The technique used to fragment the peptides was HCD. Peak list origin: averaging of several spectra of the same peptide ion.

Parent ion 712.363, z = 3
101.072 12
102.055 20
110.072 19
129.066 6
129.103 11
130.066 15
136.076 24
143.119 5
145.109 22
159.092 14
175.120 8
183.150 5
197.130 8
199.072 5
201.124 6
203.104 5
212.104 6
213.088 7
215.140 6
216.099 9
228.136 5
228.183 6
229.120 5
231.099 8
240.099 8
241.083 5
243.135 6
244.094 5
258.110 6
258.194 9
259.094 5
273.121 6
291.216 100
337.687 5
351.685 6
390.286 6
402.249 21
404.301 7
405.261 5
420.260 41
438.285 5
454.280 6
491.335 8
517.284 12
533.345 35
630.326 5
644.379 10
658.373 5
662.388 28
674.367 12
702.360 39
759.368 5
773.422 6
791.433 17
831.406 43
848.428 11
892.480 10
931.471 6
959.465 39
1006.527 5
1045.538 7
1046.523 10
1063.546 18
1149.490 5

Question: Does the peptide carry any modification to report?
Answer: Yes, report an iTRAQ 4-plex tag on the N-terminus and an iTRAQ 4-plex tag on K15.

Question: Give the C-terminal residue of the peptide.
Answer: The residue is lysine (K).

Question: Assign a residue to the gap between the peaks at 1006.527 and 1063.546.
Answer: The spacing of 57.019 matches glycine (G), whose residue mass is 57.021.

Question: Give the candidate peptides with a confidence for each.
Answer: [iTRAQ4plex]-IEEWEQIGNTEELEK[iTRAQ4plex]
Estimated probability: 99%
Competing matches: n/a

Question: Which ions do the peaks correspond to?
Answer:
imm Q 101.072
imm E 102.055
intact tag 145.109
imm W 159.092
TE-CO internal 203.104
TE-H2O internal 213.088
EL-CO internal 215.140
NT internal 216.099
TE internal 231.099
EQ-H2O internal 240.099
EE-H2O internal 241.083
EL internal 243.135
EQ internal 258.110
b1 258.194
EE internal 259.094
GNT internal 273.121
y1 291.216
y2-H2O 402.249
y2 420.260
y3 533.345
y4-H2O 644.379
y4 662.388
a4 674.367
b4 702.360
y5-H2O 773.422
y5 791.433
b5 831.406
y6 892.480
a6 931.471
b6 959.465
y7 1006.527
y8-H2O 1045.538
y8-NH3 1046.523
y8 1063.546

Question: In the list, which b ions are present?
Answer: b1, b4, b5 and b6.

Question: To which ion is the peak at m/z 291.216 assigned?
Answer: The ion y1 gives the peak at m/z 291.216; it corresponds to the last residue (K), charge 1+.

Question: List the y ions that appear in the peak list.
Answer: y1, y2, y3, y4, y5, y6, y7 and y8.